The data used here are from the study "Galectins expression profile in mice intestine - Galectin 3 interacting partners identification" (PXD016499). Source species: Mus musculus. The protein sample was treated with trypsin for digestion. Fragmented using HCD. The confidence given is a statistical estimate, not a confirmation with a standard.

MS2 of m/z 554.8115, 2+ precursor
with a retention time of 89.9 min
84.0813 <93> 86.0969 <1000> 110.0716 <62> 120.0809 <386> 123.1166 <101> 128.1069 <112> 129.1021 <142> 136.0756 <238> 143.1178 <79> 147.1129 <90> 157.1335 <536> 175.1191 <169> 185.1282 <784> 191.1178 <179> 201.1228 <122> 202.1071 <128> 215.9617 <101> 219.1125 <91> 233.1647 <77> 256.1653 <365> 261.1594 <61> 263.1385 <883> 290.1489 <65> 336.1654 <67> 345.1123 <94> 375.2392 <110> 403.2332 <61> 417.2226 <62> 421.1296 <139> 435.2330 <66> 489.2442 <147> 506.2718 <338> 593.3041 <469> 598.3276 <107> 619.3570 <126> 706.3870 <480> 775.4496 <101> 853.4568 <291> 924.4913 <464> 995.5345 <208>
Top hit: IAAFISW[+31.9898]LR (probable)
Mods: dioxidation on W7
Chemical formula: C53H81N13O13
Monoisotopic mass: 1107.6077 Da
Intensity explained: 70%
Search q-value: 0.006
Protein match: Protein transport protein Sec24A (Sec24a, Q3U2P1)
Location: 1032-1040
Taxon: Mus musculus
Order not shown by the fragments: W7-L8
Fragment matches: 86.0969 imm L/I; 120.0809 imm F; 157.1335 a2; 175.1191 y1; 185.1282 b2; 191.1178 internal-AF-28; 201.1228 internal-IS; 219.1125 internal-AF; 233.1647 internal-FI-28; 256.1653 b3; 261.1594 internal-FI; 290.1489 internal-AAF; 375.2392 a4; 403.2332 b4; 489.2442 y3-17; 506.2718 y3; 593.3041 y4; 706.3870 y5; 853.4568 y6; 924.4913 y7; 995.5345 y8